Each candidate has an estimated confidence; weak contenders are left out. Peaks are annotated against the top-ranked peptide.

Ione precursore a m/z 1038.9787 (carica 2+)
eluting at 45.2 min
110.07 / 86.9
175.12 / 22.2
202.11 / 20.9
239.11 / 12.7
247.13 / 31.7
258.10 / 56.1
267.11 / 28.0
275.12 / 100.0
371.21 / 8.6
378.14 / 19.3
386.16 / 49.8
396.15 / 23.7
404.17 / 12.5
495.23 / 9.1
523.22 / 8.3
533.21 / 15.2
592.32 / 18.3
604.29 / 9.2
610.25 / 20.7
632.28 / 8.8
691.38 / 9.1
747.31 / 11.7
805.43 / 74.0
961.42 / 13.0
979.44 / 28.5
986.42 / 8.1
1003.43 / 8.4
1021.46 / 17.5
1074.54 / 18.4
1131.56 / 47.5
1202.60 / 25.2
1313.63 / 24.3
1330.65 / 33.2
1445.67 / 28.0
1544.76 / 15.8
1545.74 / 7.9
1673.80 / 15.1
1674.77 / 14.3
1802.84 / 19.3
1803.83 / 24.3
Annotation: 175.12 y1, 592.32 y5, 691.38 y6, 805.43 y7, 1074.54 y10, 1131.56 y11, 1202.60 y12, 1330.65 y13, 1445.67 y14, 1544.76 y15, 1673.80 y16, 1802.84 y17, 275.12 b2, 404.17 b3, 533.21 b4, 632.28 b5, 747.31 b6, 1003.43 b9, 371.21 y3-NH3, 1313.63 y13-NH3, 386.16 b3-H2O, 247.13 a2, 239.11 internal-HE-CO, 267.11 internal-HE, 378.14 internal-HEE-H2O, 396.15 internal-HEE, 110.07 immonium H, 1803.83 y17 13C
Proposed peptide: HHEEVDQAGPGDNVGFNVR
Conf.: confident, 99%
Not ruled out: none in contention
Modified residues: none | Monoisotopic mass: 2075.9409 Da | Matched intensity: 79% | Bonds covered: 12 of 18 | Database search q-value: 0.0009 | Neutral mass: 2075.943 Da | Residues whose order the peaks leave open: P10-D12, G15-V18

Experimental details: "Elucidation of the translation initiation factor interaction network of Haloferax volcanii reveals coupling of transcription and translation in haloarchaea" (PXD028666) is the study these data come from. The sample comes from Haloferax volcanii. Nickel-chelating Sepharose affinity eluates dialyzed, trypsin digested, C18 desalted; nanoLC on 50 cm C18 column, Orbitrap Velos Pro, data-dependent CID or HCD MS/MS; Proteome Discoverer SEQUEST search. Digestion enzyme: trypsin. Instrument: LTQ Orbitrap Velos, HCD.